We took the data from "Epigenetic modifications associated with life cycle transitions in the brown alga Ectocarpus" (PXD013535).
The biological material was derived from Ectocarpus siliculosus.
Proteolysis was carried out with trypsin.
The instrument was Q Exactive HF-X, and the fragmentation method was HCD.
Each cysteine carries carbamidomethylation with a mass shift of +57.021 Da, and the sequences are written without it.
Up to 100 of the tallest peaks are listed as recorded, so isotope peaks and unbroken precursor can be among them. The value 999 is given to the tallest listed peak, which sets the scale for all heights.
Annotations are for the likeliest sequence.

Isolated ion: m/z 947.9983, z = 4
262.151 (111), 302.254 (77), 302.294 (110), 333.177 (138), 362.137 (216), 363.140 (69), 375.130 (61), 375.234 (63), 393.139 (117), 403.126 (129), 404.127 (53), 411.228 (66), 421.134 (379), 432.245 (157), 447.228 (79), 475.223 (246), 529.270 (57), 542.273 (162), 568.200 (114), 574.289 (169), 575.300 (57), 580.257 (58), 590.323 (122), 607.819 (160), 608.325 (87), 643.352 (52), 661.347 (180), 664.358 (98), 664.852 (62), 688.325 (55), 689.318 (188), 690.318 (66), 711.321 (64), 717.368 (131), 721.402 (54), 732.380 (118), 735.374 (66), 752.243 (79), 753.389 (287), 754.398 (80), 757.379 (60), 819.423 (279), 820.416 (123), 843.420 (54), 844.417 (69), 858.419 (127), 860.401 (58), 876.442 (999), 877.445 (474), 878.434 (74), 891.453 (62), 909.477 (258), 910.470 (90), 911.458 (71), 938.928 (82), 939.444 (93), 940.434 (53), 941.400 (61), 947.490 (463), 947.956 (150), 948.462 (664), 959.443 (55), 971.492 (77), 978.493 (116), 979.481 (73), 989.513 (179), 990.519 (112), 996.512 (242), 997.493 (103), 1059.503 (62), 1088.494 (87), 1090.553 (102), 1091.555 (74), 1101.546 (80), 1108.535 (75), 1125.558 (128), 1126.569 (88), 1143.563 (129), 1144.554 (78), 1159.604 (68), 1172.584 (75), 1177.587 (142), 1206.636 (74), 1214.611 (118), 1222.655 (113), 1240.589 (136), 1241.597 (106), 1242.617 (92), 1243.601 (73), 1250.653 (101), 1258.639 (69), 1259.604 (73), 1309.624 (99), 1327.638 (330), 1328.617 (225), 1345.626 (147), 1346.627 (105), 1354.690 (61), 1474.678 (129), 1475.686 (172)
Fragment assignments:
y_3: 333.177
y_4: 432.245
y_6: 661.347
y_7: 732.380
y_8: 819.423
y_9: 876.442
y_10: 989.513
y_11: 1090.553
y_12: 1177.587
b_3: 362.137
b_4: 475.223
b_5: 574.289
b_6: 689.318
b_10: 1101.546
b_11: 1214.611
y_6-H2O: 643.352
y_9-H2O: 858.419
y_12-H2O: 1159.604
a_4: 447.228
b_3 iso1: 363.140
b_6 iso1: 690.318
y_9 iso1: 877.445
y_10 iso1: 990.519
y_11 iso1: 1091.555
Best hit: M(ox)VDLVDPTTLILLTNSPVKSDTELSTLGSATQVGEK
Conf.: 90%
Lower-ranked matches: none
Mods: oxidation on M1; Chemical formula: C163H278N40O60S; Calculated mass: 3787.9653 Da; Precursor mass error: -0.3 ppm; From protein: Photosystem II oxygen evolution complex protein PsbP (Esi_0254_0023, D8LJF7); Location: 122-157; Measured neutral mass: 3787.964 Da; Order not fixed by the main ion series: M1-D3, P7-L10, L12-L24, T31-Q32, G34-K36